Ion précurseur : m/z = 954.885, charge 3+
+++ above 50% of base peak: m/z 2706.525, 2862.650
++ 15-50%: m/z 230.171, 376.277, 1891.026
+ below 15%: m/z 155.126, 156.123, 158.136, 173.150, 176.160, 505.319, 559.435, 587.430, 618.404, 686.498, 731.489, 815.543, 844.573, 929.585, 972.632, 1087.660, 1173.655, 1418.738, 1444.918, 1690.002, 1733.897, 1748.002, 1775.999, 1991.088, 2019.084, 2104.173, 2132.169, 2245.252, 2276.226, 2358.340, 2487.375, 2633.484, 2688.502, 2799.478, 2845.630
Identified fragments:
376.277  y1
505.319  y2
618.404  y3
731.489  y4
844.573  y5
972.632  y6
1087.660  y7
1444.918  y8
1690.002  y10
2276.226  y15
587.430  b1
686.498  b2
815.543  b3
929.585  b4
1173.655  b6
1418.738  b8
1775.999  b9
1891.026  b10
2019.084  b11
2132.169  b12
2245.252  b13
2358.340  b14
2487.375  b15
559.435  a1
1748.002  a9
1991.088  a11
2104.173  a12
2862.650  prec
230.171  tag ion
ID: (tmt)-K(tmt)VENEDMNK(tmt)DQILLEK(tmt) - 0.99
PTMs: a TMT 6/10/11-plex tag on the N-terminus, a TMT 6/10/11-plex tag on K1, a TMT 6/10/11-plex tag on K9 and a TMT 6/10/11-plex tag on K16
Formula: C114[13C]16H220N26[15N]4O38S
Theoretical neutral mass: 2861.6344 Da
Cleavages seen: 13 of 15
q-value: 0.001
From protein: Septin-2 (SEPTIN2, Q15019)
Precursor neutral mass: 2861.633 Da

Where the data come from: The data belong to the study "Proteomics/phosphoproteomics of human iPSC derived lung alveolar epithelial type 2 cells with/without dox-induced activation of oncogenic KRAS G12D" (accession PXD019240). The sample was taken from Homo sapiens. Experimental condition: strain: iPSC line with NKX2-1 GFP and SFTPC tdTomato reporters; material: iPSC-derived alveolar epithelial type 2 cells; genotype: doxycycline-inducible KRAS G12D in AAVS1; extract: whole proteome; tmt mix: doxycycline vs vehicle. Peptides were produced with trypsin as the protease. The instrument in this experiment was Q Exactive HF-X. Note that fragments of known charge are reported as if singly charged.